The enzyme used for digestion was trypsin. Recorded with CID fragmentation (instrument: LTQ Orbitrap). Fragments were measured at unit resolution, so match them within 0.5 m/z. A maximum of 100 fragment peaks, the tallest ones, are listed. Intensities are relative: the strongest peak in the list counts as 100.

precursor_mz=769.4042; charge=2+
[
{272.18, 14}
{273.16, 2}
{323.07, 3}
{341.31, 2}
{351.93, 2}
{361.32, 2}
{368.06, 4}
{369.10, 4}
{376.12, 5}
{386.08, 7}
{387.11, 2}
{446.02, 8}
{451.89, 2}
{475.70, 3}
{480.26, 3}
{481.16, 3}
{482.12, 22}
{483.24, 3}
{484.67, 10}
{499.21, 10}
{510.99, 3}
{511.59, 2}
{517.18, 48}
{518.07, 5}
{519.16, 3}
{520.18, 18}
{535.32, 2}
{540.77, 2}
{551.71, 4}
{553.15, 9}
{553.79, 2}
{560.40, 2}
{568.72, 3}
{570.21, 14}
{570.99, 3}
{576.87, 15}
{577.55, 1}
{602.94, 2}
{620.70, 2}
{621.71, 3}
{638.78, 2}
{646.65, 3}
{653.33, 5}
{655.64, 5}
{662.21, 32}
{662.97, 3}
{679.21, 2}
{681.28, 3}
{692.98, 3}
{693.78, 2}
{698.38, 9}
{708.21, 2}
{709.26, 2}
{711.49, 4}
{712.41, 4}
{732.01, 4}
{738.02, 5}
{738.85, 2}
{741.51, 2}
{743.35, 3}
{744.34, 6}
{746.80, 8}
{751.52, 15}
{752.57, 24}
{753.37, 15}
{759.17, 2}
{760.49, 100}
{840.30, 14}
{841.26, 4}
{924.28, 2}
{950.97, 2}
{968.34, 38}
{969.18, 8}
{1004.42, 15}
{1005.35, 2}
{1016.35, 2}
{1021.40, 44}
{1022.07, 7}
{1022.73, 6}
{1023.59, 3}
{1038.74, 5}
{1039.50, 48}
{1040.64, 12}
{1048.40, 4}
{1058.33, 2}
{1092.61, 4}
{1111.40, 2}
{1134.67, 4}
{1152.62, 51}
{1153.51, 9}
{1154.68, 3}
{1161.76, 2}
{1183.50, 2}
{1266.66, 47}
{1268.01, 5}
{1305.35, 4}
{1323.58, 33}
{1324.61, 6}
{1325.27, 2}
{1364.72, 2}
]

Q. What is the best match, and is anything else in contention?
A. {"(+229.16)-TDAPPEGAALNGPV": 0.99}

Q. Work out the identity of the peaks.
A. 272.18 y3 +GPV | 386.08 y4 +N | 570.21 y6 +AL | 698.38 y8 +GA | 1021.40 y11 +PPE | 1092.61 y12 +A | 446.02 b2 +(+229.16)-TD | 517.18 b3 +A | 711.49 b5 +PP | 840.30 b6 +E | 968.34 b8 +GA | 1039.50 b9 +A | 1152.62 b10 +L | 1266.66 b11 +N | 1323.58 b12 +G | 368.06 y4-H2O | 481.16 y5-H2O | 482.12 y5-NH3 | 553.15 y6-NH3 | 681.28 y8-NH3 | 1004.42 y11-NH3 | 1134.67 b10-H2O | 499.21 y5 or b3-H2O | 760.49 prec-H2O++ | 387.11 y4 isotope | 483.24 y5-NH3 isotope | 518.07 b3 isotope | 841.26 b6 isotope | 969.18 b8 isotope | 1005.35 y11-NH3 isotope | 1040.64 b9 isotope | 1153.51 b10 isotope | 1324.61 b12 isotope